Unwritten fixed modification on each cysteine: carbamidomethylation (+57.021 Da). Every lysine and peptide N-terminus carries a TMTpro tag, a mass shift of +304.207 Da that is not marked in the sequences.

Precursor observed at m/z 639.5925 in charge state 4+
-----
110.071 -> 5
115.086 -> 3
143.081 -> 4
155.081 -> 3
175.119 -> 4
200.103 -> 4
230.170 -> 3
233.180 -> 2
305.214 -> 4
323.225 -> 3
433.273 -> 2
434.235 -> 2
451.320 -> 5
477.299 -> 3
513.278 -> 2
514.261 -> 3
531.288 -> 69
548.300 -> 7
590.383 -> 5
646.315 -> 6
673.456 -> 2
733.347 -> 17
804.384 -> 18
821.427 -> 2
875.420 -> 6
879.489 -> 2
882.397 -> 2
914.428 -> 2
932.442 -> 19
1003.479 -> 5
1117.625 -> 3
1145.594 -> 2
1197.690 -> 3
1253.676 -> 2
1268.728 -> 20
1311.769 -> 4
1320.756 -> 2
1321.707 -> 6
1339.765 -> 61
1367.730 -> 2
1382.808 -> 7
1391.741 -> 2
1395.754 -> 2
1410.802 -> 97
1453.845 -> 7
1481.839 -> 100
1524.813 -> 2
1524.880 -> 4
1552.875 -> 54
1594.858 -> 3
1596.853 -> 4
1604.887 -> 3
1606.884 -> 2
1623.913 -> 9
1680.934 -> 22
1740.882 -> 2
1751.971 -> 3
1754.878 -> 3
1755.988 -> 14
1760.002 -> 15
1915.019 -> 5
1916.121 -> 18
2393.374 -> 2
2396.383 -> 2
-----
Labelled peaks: 115.086 int. AA-CO, 143.081 int. AA, 155.081 int. PG, 175.119 y1, 200.103 int. AAG, 305.214 cleaved tag, 434.235 y4, 477.299 b2, 513.278 y5-H2O, 514.261 y5-NH3, 531.288 y5, 590.383 b3, 646.315 y6, 733.347 y7, 804.384 y8, 875.420 y9, 914.428 y10-H2O, 932.442 y10, 1003.479 y11, 1197.690 b9, 1268.728 b10, 1311.769 a11, 1339.765 b11, 1382.808 a12, 1410.802 b12, 1453.845 a13, 1481.839 b13, 1524.880 a14, 1552.875 b14, 1606.884 b15-NH3, 1623.913 b15, 1680.934 b16, 1751.971 b17
Best hit: TALPGRPEAAAAAAAGAASDPATSR
Match confidence: secure, 99%
Mods: only the fixed ones
Molecular formula: C101[13C]7H180N32[15N]2O37
Calculated monoisotopic mass: 2554.3424 Da
Precursor error: -0.6 ppm
Share of listed intensity explained: 82%
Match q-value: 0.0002
Protein: N-alpha-acetyltransferase 30 (Naa30, D3ZWS6)
Species: Rattus norvegicus
Observed mass: 2554.341 Da
Residues whose order the peaks leave open: T1-A2, P4-A9, A22-S24

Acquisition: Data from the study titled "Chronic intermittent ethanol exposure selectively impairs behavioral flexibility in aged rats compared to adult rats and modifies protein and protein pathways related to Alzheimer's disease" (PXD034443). The sample was prepared from Rattus norvegicus. Sample conditions: material: hippocampus; time: aged (70 weeks old at start); tmt mix: ethanol gavage and water gavage rats; fraction: 22. The peptides come from proteins digested with trypsin. The peptides were measured on Q Exactive HF.